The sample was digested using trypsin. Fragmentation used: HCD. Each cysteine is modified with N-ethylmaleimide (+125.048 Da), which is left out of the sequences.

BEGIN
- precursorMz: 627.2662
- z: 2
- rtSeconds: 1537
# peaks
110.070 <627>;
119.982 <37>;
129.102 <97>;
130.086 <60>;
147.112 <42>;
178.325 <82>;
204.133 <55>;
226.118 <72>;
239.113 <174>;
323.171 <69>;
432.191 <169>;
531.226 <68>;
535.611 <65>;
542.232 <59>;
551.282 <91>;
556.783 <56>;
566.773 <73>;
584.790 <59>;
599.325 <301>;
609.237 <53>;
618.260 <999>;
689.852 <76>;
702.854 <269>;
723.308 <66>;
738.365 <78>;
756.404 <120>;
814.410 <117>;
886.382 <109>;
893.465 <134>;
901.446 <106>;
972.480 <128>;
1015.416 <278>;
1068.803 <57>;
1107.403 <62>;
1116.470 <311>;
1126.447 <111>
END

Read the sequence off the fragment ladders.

Precursor m/z 627.2662, charge 2+, neutral mass 1252.518 Da.

Here is the y series, read from the C-terminus and starting from water plus a proton (19.018):
y1 147.112: +128.094 = K
y2 204.133: +57.021 = G
y3 432.191: +228.058 = C(+125.05)
y5 723.308: +291.117 = a gap that could be Q + Y
y6 886.382: +163.074 = Y
y7 1015.416: +129.034 = E
y8 1116.470: +101.054 = T
Whole peptide (MH+) minus the last y ion: 137.06 = H

Here is the b series, read from the N-terminus and starting from a proton (1.007):
b2 239.113: +238.106 = a gap that could be H + T
b4 531.226: +292.113 = a gap that could be E + Y

Together the steps give HTEY(291.117 Da)CGK, with each open stretch written as its mass.

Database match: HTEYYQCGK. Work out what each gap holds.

The gap of 291.117 is YQ, calculated 291.122.
The peptide's calculated mass is 1252.518 Da.

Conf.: 99%
Assignments: 147.112 is y1 | 204.133 is y2 | 432.191 is y3 | 723.308 is y5 | 886.382 is y6 | 1015.416 is y7 | 1116.470 is y8 | 239.113 is b2 | 531.226 is b4 | 1107.403 is b8 | 129.102 is y1-H2O | 130.086 is y1-NH3 | 618.260 is parent-H2O++ | 110.070 is immonium H